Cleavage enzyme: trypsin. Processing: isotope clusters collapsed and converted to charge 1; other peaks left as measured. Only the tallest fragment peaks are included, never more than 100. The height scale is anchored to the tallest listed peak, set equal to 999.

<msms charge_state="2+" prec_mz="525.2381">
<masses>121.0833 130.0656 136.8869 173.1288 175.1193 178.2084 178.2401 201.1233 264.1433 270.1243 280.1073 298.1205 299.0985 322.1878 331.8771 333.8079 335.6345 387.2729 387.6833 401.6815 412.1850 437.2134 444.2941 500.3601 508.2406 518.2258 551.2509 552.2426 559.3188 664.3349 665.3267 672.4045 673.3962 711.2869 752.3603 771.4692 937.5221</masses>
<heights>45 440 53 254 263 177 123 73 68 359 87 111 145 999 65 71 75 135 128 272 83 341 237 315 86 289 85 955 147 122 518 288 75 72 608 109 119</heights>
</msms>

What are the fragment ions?
175.1193 [y1+ +R], 322.1878 [y2+ +F], 437.2134 [y3+ +D], 552.2426 [y4+ +D], 665.3267 [y5+ +L], 752.3603 [y6+ +S], 298.1205 [b2+ +[-17.0265]-QW], 280.1073 [b2-H2O+], 270.1243 [a2+], 173.1288 [internal SL-CO], 201.1233 [internal SL]

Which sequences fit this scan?
[-17.0265]-QWSLDDFR (confident)

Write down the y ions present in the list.
y1, y2, y3, y4, y5 and y6.